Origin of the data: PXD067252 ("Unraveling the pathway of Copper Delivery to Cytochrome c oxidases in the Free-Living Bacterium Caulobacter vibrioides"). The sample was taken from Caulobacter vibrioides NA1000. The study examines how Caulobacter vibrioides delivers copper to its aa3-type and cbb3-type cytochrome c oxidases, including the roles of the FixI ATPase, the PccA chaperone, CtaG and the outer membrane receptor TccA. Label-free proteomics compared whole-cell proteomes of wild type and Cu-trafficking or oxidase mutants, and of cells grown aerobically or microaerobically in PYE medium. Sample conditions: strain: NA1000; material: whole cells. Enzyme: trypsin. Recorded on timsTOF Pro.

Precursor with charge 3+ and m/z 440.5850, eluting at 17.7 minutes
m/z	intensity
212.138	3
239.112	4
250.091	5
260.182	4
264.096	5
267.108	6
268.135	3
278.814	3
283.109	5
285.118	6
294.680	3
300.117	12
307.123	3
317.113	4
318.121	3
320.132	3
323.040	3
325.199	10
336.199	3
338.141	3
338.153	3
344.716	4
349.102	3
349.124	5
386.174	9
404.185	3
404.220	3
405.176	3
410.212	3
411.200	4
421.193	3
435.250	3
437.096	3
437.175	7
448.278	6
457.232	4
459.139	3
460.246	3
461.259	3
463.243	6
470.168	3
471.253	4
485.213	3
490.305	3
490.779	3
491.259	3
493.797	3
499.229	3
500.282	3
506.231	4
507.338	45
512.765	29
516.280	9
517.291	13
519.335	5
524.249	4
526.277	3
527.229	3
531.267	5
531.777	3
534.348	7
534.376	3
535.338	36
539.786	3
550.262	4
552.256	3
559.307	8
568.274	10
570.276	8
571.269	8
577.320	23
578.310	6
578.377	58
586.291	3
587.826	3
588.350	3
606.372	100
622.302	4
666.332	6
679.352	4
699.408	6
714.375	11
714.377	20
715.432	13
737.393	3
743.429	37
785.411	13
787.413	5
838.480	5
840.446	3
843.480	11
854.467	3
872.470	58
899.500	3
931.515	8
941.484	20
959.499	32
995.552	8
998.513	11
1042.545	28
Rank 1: RAPPIAHESTLK
Conf.: 0.99
Modifications: none
Molecular formula: C58H98N18O17
Calculated monoisotopic mass: 1318.7357 Da
Share of listed intensity explained: 60%
Bond coverage: 6 of 11
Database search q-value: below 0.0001
Protein: peptidylprolyl isomerase (CCNA_01030, A0A0H3C5B3)
Residues: 100-111
Organism: Caulobacter vibrioides
Observed mass: 1318.733 Da
Peak labels: int(HE-CO) (239.112), int(HE) (267.108), b(6)-H2O 2+ (294.680), b(3) (325.199), y(4) (448.278), b(9)-H2O 2+ (471.253), a(5) (507.338), b(5) (535.338), y(5)-H2O (559.307), y(5) (577.320), b(11)-H2O 2+ (578.310), a(6) (578.377), b(6) (606.372), y(6) (714.377), a(7) (715.432), b(7) (743.429), y(7) (785.411), b(8)-H2O (854.467), b(8) (872.470), a(9) (931.515), b(9)-H2O (941.484), b(9) (959.499), y(9) (995.552), b(10)-H2O (1042.545)